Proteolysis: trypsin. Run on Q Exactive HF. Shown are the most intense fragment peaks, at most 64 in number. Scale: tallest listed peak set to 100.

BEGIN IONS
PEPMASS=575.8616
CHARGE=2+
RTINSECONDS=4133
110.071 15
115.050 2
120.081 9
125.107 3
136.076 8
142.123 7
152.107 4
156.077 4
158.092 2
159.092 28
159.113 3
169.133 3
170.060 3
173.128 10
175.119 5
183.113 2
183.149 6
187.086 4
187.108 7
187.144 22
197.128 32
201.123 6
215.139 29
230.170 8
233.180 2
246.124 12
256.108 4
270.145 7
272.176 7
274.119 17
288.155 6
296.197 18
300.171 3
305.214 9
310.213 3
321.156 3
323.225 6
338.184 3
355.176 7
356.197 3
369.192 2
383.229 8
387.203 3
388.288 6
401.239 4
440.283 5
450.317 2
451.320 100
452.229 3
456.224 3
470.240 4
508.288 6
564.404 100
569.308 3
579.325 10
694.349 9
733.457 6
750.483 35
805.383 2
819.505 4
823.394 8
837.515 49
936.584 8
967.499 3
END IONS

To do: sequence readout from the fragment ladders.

Precursor m/z = 575.8616, charge = 2+, neutral mass = 1149.709 Da.

With water plus a proton (19.018) as the starting point, the y ladder from the C-terminus reads:
y1 451.320: +432.302 = K(+304.21)
y2 564.404: +113.084 = L/I
y3 750.483: +186.079 = W
y4 837.515: +87.032 = S
y5 936.584: +99.069 = V
Subtract the last y ion from the whole peptide (MH+): 214.13 = a mass that would fit L/I + T

b series (read from the N-terminus; start 1.007, a proton):
b2 215.139: +214.132 = a mass that would fit L/I + T
b4 401.239: +186.100 = a mass that would fit S + V
From the end of the b ladder to the whole peptide (MH+, less water): 731.47 = an unread stretch

The steps fix {214.132}VSWLK[+304.2071], where a mass stands for residues that they leave open. L stands for leucine or isoleucine, which have the same mass.

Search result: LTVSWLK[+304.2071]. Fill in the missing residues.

Gap 214.132 -> LT (214.132)
Peptide mass: 1149.708 Da (calculated).

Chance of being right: 98%
Marked peaks: imm(W) (159.092); internal VS-CO (159.113); internal TV-CO (173.128); internal TV-H2O (183.113); internal VS (187.108); a2 (187.144); b2-H2O (197.128); internal TV (201.123); b2 (215.139); internal SW-CO (246.124); internal SW-H2O (256.108); internal TVS-H2O (270.145); internal WL-CO (272.176); internal SW (274.119); internal TVS (288.155); b3-H2O (296.197); internal WL (300.171); whole tag (305.214); internal SWL-H2O (369.192); b4-H2O (383.229); internal SWL (387.203); b4 (401.239); y1 (451.320); y2 (564.404); b5-H2O (569.308); y3-NH3 (733.457); y3 (750.483); y4-H2O (819.505); y4 (837.515); y5 (936.584)